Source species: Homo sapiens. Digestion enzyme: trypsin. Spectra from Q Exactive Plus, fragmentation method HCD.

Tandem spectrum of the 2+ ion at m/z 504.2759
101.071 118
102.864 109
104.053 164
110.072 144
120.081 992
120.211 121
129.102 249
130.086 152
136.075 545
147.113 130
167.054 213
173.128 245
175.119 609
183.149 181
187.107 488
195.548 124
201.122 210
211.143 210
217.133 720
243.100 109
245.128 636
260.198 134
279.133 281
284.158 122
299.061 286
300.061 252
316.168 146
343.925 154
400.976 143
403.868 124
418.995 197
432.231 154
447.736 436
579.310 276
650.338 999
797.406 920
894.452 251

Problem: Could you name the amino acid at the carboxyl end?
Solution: Arginine, i.e. R.

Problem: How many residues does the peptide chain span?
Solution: Length: 8 residues.

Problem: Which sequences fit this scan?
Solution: {"IPFAFWAR": "99%"}

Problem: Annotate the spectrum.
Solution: {"120.081": "imm(F)", "175.119": "y1", "183.149": "a2", "211.143": "b2", "217.133": "internal PF-CO", "245.128": "internal PF", "432.231": "y3", "447.736": "y7++", "579.310": "y4", "650.338": "y5", "797.406": "y6", "894.452": "y7"}

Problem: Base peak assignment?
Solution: The ion y5 gives the peak at m/z 650.338; it corresponds to the last 5 residues (AFWAR), charge 1+.

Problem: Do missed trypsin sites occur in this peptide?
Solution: No, none.

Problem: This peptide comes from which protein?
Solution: Melanoma-associated antigen D4 (MAGED4, Q96JG8), residues 672 to 679.

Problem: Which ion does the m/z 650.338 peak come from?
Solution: m/z 650.338 is identified as y5, representing the last 5 residues (AFWAR), charge 1+.